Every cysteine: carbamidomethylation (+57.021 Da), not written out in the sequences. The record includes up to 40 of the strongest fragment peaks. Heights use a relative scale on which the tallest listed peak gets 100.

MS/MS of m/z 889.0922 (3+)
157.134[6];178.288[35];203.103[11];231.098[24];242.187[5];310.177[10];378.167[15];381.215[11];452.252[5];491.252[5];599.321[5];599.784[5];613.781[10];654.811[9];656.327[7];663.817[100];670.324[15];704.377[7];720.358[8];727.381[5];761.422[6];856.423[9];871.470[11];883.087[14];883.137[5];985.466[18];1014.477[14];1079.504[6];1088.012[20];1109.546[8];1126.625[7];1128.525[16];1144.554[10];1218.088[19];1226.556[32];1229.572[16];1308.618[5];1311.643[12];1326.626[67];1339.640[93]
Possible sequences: {"TEFLFMDRDALPTE[Methyl]EEQFAAYK": "85%", "something else": "15%"}
Modifications: methylation on E14; Precursor mass error: +4.9 ppm; Backbone bonds with an ion: 15 of 21; From protein: Phosphoenolpyruvate-protein phosphotransferase (ptsI, P08839); Protein positions: 297-318; Taxon: Escherichia coli; Observed mass: 2664.255 Da; Residues whose order the peaks leave open: T1-E2, M6-A10, Y21-K22
Assigned peaks: a2 (203.103); b2 (231.098); y2 (310.177); b3 (378.167); y3 (381.215); y4 (452.252); b4 (491.252); y5 (599.321); b10 2+ (613.781); y11-H2O 2+ (654.811); y11 2+ (663.817); b11 2+ (670.324); y12 2+ (720.358); y6 (727.381); y7 (856.423); p-H2O 3+ (883.087); y8 (985.466); y17 2+ (1014.477); y18-NH3 2+ (1079.504); y18 2+ (1088.012); y9 (1128.525); y19 2+ (1144.554); y20 2+ (1218.088); b10 (1226.556); y10 (1229.572); y11-H2O (1308.618); a11 (1311.643); y11 (1326.626); b11 (1339.640)

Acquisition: The biological source of the sample is Escherichia coli. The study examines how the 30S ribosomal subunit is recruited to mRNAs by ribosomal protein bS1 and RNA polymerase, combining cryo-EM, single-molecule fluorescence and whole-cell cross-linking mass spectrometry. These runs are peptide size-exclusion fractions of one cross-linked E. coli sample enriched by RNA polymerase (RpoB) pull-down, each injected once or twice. The protease here was trypsin. Fragmentation by HCD; spectra measured on Orbitrap Fusion Lumos.